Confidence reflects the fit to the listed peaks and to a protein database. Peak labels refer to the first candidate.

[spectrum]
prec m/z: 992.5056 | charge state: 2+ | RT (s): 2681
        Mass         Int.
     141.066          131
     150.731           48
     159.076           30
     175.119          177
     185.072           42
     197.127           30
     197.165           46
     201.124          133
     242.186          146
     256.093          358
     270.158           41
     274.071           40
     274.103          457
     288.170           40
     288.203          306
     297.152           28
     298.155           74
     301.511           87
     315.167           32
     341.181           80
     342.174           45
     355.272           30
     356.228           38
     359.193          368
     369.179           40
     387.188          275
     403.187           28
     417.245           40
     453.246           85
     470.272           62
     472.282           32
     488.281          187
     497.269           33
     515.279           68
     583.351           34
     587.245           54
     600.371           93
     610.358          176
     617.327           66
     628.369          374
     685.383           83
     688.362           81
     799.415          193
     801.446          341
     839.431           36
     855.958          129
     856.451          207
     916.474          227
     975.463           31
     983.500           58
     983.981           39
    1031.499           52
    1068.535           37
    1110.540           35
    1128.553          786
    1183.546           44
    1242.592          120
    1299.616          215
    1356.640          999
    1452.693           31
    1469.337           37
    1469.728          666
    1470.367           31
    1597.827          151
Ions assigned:
- 175.119: y1+
- 288.203: y2+
- 417.245: y3+
- 488.281: y4+
- 617.327: y5+
- 688.362: y6+
- 801.446: y7+
- 916.474: y8+
- 1031.499: y9+
- 1128.553: y10+
- 1242.592: y11+
- 1299.616: y12+
- 1356.640: y13+
- 1469.728: y14+
- 1597.827: y15+
- 799.415: y15++
- 855.958: y16++
- 159.076: b2+
- 274.103: b3+
- 387.188: b4+
- 515.279: b5+
- 628.369: b6+
- 685.383: b7+
- 856.451: b9+
- 1068.535: b11+
- 470.272: y4-H2O+
- 1110.540: y10-H2O+
- 1452.693: y14-NH3+
- 141.066: b2-H2O+
- 256.093: b3-H2O+
- 369.179: b4-H2O+
- 497.269: b5-H2O+
- 610.358: b6-H2O+
- 839.431: b9-NH3+
- 359.193: a4+
- 600.371: a6+
- 983.500: prec-H2O++
- 983.981: prec-NH3++
- 242.186: IK internal
- 355.272: IKL internal
- 356.228: KLGG internal
Top candidate: GTDIKLGGNPDDLAEAELR
Confidence: 99%
Molecular formula: C83H138N24O32 | Precursor mass error: +2.9 ppm | Measured neutral mass: 1982.997 Da

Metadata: The origin of the sample is Streptomyces peucetius subsp. caesius. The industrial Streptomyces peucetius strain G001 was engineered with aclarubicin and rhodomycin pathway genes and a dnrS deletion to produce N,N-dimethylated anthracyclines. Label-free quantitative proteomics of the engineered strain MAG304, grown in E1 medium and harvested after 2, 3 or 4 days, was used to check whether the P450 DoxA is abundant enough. Proteolytic enzyme: trypsin. MS instrument: Q Exactive HF | fragmentation: HCD.